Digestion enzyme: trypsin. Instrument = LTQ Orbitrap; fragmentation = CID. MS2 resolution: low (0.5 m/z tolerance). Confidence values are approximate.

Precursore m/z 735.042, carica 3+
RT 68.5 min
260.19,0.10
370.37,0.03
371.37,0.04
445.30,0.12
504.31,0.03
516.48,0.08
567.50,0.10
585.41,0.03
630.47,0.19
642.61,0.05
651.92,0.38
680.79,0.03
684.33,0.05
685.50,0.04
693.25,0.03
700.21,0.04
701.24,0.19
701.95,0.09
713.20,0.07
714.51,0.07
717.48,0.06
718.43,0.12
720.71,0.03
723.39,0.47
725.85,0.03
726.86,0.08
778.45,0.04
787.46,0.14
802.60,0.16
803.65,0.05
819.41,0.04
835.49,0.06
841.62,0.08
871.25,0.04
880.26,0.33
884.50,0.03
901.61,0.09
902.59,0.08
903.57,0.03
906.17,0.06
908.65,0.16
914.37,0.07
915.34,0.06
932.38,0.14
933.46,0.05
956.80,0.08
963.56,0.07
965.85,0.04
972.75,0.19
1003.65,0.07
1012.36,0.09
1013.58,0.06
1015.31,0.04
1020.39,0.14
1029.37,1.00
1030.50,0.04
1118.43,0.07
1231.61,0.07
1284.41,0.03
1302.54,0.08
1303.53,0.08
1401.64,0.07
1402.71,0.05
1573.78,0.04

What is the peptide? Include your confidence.
SGETEDVTIADIAVATNAGQIK
Confidence: near certain
Alternative assignments: none

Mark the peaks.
{"b21++": 1029.37, "b13++": 651.92, "b18++": 880.26, "y10 or b20++": 972.75, "b14++ or b7-NH3": 701.24, "y6": 630.47, "y8": 802.60, "b19++": 908.65, "b21-H2O++": 1020.39, "b16++": 787.46, "b9": 932.38, "b7": 718.43, "y4": 445.30, "y2": 260.19, "y9": 901.61, "y5": 516.48, "b13": 1302.54, "y17-H2O++": 841.62, "b14": 1401.64, "b10": 1003.65, "b11": 1118.43, "y7-NH3": 714.51, "b12": 1231.61, "b20-H2O++": 963.56, "b17-H2O++": 835.49, "y18-H2O++": 906.17, "y8 isotope": 803.65, "b9 isotope": 933.46, "b14 isotope": 1402.71, "b8": 819.41, "b18-H2O++": 871.25, "b16-H2O++": 778.45, "b16": 1573.78, "y19++": 965.85, "y3-NH3": 371.37, "b5": 504.31, "y3-H2O": 370.37, "y9-NH3": 884.50}

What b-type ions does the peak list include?
b5, b7, b8, b9, b10, b11, b12, b13, b14, b16, b18, b19 and b21.